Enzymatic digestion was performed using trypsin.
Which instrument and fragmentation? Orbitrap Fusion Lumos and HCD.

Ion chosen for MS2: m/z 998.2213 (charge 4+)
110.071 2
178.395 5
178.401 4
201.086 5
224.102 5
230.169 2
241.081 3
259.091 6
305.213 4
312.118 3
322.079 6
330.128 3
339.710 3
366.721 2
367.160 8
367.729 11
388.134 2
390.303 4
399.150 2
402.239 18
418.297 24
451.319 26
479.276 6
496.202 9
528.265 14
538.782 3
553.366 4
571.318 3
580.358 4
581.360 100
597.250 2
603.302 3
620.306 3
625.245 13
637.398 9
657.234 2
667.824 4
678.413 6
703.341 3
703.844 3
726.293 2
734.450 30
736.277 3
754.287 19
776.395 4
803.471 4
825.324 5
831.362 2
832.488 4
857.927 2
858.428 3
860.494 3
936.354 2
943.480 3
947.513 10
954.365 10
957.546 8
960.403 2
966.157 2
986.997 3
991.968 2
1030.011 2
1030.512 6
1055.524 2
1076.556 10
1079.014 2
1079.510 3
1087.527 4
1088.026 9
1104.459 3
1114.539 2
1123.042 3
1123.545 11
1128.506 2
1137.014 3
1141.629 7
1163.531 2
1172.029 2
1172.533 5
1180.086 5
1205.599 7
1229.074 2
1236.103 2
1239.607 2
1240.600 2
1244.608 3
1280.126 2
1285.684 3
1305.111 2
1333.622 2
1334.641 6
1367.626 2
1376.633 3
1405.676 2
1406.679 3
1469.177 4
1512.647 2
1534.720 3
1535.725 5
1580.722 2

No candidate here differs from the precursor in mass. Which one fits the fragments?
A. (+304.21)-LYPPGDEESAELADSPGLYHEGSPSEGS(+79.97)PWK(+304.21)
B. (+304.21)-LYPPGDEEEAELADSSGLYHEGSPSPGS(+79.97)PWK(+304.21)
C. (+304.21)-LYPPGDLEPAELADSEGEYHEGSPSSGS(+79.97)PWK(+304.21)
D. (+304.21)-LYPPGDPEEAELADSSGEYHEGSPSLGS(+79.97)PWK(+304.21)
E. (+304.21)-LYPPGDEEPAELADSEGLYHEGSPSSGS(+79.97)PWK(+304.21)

(+304.21)-LYPPGDEEEAELADSSGLYHEGSPSPGS(+79.97)PWK(+304.21), candidate B.

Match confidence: near certain
Peak annotations:
y1: 451.319
y2: 637.398
y3: 734.450
y3 2+: 367.729
y6: 1055.524
y6 2+: 528.265
y8: 1239.607
y8 2+: 620.306
y15 2+: 991.968
y19 2+: 1172.029
b1: 418.297
b2: 581.360
b3: 678.413
b5: 832.488
b6: 947.513
b7: 1076.556
b8: 1205.599
b9: 1334.641
b10: 1405.676
b11: 1534.720
y4-H3PO4: 803.471
y4-H3PO4 2+: 402.239
y5-H3PO4: 860.494
y6-H3PO4: 957.546
y6-H3PO4 2+: 479.276
y8-H3PO4: 1141.629
y8-H3PO4 2+: 571.318
y10-H3PO4: 1285.684
y12-H3PO4 2+: 776.395
y13-H3PO4 2+: 857.927
y17-H3PO4 2+: 1030.011
y18-H3PO4 2+: 1087.527
y19-H3PO4 2+: 1123.042
a1: 390.303
a2: 553.366
internal EA: 201.086
internal EE-H2O: 241.081
internal EE: 259.091
internal EEA-H2O: 312.118
internal PGS(+79.97): 322.079
internal EEA: 330.128
internal PPGD: 367.160
internal EEE: 388.134
internal PGDE: 399.150
internal PPGDE: 496.202
internal PPGDEE: 625.245
internal PGDEEE: 657.234
imm H: 110.071
tag ion: 305.213
y13-H3PO4 2+ isotope: 858.428
y18-H3PO4 2+ isotope: 1088.026
y19 2+ isotope: 1172.533
y8 isotope: 1240.600
b10 isotope: 1406.679
b11 isotope: 1535.725